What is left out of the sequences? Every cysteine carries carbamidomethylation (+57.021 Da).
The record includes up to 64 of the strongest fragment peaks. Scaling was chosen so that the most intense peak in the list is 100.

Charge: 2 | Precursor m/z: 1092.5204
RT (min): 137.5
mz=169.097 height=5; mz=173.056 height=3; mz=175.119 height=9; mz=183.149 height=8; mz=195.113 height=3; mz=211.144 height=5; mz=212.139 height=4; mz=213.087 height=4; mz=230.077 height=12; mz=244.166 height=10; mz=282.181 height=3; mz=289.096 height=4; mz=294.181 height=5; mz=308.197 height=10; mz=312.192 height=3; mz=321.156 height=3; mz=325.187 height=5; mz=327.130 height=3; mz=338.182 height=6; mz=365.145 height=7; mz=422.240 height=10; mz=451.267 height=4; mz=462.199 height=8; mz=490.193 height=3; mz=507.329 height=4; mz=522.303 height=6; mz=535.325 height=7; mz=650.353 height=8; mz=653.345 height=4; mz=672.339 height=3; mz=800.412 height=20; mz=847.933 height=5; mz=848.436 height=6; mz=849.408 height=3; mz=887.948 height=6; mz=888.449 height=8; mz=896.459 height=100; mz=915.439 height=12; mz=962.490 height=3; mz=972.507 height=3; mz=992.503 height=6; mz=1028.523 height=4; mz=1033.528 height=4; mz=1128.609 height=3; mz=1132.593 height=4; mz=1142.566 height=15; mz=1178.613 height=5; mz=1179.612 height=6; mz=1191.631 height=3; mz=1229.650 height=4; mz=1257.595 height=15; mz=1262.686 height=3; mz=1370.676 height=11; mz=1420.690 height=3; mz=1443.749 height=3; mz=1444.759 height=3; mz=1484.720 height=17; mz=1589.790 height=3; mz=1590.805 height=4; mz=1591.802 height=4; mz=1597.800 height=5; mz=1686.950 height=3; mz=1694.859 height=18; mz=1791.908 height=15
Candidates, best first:
1. DGGYPPLNLDNIDFMALYR - high, 99%
Modifications: none
Bonds covered: 17 of 18
Protein: Protein-export protein SecB (secB, Q5LLN4)
Taxon: Ruegeria pomeroyi
Order not shown by the fragments: D1-G2
Fragment ions: {"b2": 173.056, "y1": 175.119, "int PL-CO": 183.149, "int PP": 195.113, "int PL": 211.144, "b3": 230.077, "int PPL": 308.197, "y2-NH3": 321.156, "int PLN": 325.187, "y2": 338.182, "int PPLN": 422.240, "y3": 451.267, "a5": 462.199, "b5": 490.193, "y4": 522.303, "int PPLNL": 535.325, "int PPLNLD": 650.353, "y5": 653.345, "y6": 800.412, "y14 2+": 847.933, "y14 2+ iso1": 848.436, "y15-NH3 2+": 887.948, "y15-NH3 2+ iso1": 888.449, "y15 2+": 896.459, "y7": 915.439, "y8": 1028.523, "y9": 1142.566, "y10": 1257.595, "y11": 1370.676, "y12": 1484.720, "y13": 1597.800, "y14": 1694.859, "y15": 1791.908}
Probable co-eluting peptide: ELGPDTHVIAVCQPAPLTLAATAYLAELDPK, 3+, precursor 1092.24. Ions: y2 244.166, b8 849.408, b9 962.490, b10 1033.528, b11 1132.593, y11 1191.631, b13 1420.690

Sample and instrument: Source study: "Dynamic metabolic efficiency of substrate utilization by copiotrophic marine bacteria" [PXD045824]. Organisms in this study: Alteromonas macleodii and Ruegeria pomeroyi DSS-3. Sample details: strain: DSS-3; material: cells; medium: acetate. The peptides result from digestion with trypsin. The spectra were recorded on Orbitrap Fusion.